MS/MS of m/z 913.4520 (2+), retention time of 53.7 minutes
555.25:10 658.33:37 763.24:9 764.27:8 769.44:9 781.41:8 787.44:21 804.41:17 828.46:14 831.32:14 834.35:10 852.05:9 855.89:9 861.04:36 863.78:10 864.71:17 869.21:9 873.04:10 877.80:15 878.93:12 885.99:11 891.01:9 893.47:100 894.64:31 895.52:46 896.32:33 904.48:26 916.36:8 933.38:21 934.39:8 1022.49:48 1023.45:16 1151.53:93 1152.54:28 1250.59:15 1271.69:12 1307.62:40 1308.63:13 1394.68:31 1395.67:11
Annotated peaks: 555.25 -> y5 | 893.47 -> y8 +PQL | 1022.49 -> y9 +E | 1151.53 -> y10 +E | 1250.59 -> y11 +V | 1307.62 -> y12 +G | 1394.68 -> y13 +S | 828.46 -> y15^2 +NF | 804.41 -> b8 | 933.38 -> b9 +E | 1271.69 -> b12 +PQL | 658.33 -> b7-17 | 787.44 -> b8-17 | 916.36 -> b9-17 | 904.48 -> p-18^2 | 894.64 -> y8 13C | 934.39 -> b9 13C | 1023.45 -> y9 13C | 1152.54 -> y10 13C | 1308.63 -> y12 13C | 1395.67 -> y13 13C
First choice: VANFSGVEEPQLSSAYK
Match probability: 0.99
Modifications: none
Elemental formula: C81H124N20O28
Calculated mass: 1824.8894 Da
Precursor mass error: +0.0 ppm
Matched intensity: 68%
Cleavages seen: 8 of 16
Observed mass: 1824.889 Da
Order not fixed by the main ion series: V1-A2, N3-F4, P10-L12, S13-K17

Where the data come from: Cleavage enzyme: trypsin. The fragments were produced by CID. Fragments were measured at unit resolution, so match them within 0.5 m/z.